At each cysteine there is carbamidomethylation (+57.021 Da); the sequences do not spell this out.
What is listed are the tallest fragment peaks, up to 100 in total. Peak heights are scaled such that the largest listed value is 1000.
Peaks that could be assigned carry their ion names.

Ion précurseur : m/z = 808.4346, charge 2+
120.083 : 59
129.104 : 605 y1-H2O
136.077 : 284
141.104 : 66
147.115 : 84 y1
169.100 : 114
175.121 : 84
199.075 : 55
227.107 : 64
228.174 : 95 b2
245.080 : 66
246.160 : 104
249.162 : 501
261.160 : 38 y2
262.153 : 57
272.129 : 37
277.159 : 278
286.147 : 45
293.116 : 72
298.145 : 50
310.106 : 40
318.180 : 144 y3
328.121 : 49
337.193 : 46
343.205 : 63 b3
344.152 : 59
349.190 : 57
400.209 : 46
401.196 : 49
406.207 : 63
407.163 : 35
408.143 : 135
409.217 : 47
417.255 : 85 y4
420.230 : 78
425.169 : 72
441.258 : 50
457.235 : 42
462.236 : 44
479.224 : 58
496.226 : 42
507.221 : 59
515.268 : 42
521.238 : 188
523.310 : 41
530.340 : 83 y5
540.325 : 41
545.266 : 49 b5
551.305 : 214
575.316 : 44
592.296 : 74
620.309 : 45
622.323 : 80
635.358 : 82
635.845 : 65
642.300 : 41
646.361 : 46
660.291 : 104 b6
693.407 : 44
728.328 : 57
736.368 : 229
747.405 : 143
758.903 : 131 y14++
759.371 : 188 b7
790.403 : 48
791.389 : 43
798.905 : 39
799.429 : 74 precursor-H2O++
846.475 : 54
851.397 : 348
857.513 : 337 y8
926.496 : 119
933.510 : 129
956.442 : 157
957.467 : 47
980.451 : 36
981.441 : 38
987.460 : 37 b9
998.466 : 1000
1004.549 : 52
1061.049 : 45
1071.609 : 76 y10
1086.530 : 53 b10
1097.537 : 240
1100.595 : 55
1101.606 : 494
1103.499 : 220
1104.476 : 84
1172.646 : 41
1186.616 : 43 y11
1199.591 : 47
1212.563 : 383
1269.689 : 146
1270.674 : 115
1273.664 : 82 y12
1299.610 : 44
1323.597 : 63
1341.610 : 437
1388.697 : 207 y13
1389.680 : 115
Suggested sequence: VKDSDDVPMVLVGNK
Match confidence: 0.90
Modified residues: none | Intensity explained: 22% | Order not shown by the fragments: P8-M9

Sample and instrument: Source species: Homo sapiens. Conditions of this sample: strain: HK-2; material: cells; treatment: sodium oxalate. The proteins had been digested by trypsin. Which instrument and fragmentation? Q Exactive and HCD.